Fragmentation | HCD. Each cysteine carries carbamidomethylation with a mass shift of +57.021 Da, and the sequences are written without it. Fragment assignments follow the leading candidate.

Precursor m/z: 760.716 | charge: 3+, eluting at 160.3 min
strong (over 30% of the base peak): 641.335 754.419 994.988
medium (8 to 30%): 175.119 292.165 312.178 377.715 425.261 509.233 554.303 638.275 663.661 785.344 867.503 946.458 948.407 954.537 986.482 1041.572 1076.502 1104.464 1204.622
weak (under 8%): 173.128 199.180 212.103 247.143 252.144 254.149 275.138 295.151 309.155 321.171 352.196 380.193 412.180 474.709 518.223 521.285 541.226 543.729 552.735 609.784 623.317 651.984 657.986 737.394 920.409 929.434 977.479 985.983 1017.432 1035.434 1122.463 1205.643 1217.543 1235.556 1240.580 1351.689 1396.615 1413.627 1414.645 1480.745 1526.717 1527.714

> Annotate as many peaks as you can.
y5	641.335
y17++	994.988
y6	754.419
y9	1041.572
y17+++	663.661
b2	292.165
y7	867.503
y8	954.537
y3	425.261
y1	175.119
y4	554.303
internal PPNAEE	638.275
internal PPNAE	509.233
y16++	946.458
y10	1204.622
y2	312.178
y17-NH3++	986.482
b9	1076.502
y6++	377.715
y11	1351.689
internal EIH	380.193
internal PPN	309.155
y17-H2O++	985.983
y2-NH3	295.151
b2-NH3	275.138
b13 isotope	1527.714
b8	929.434
y12	1480.745
y5++	321.171
b13	1526.717
b12-NH3	1396.615
y9++	521.285
b12	1413.627
internal PN	212.103
y6-NH3	737.394
internal PNAEE	541.226
internal PNAE	412.180

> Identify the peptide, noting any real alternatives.
YKPPNAEEFYSSLISEIHR (very strong)